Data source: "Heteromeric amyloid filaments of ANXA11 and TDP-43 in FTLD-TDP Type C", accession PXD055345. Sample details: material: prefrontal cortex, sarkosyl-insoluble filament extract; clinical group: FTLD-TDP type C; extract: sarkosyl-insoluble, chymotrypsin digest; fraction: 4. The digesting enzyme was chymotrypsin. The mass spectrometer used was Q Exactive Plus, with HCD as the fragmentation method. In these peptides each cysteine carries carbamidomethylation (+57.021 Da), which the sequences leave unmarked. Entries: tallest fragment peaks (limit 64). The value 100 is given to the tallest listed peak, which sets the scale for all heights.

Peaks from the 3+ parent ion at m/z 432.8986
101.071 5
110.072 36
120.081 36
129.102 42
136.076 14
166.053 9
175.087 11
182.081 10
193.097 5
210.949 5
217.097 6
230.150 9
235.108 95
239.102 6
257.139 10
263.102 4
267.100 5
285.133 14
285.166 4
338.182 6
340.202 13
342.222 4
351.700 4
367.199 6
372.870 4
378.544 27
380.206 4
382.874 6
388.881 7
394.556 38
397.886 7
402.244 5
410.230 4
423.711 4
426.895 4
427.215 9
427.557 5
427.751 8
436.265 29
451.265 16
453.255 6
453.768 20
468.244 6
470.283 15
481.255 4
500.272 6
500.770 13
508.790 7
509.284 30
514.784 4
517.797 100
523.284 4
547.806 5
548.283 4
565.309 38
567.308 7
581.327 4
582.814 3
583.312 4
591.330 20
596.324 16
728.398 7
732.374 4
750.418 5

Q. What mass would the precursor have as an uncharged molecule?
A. Mass (neutral) 1295.674 Da, computed as (m/z − 1.00728) × 3.

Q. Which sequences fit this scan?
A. DFQRGKNLRY
Est. probability: 0.99

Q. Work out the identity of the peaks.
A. 101.07: Q immonium, 120.08: F immonium, 136.08: Y immonium, 182.08: y1, 235.11: a2, 263.10: b2, 285.17: internal QR, 338.18: y2, 342.22: internal RGK, 367.20: y6-NH3^2, 394.56: y9^3, 423.71: b7^2, 426.90: p-H2O^3, 451.27: y3, 453.77: y7^2, 470.28: internal QRGK, 509.28: y8-NH3^2, 517.80: y8^2, 548.28: y4-NH3, 565.31: y4, 582.81: y9-NH3^2, 583.31: y9-NH3^2 M+1, 591.33: y9^2, 732.37: b6, 750.42: y6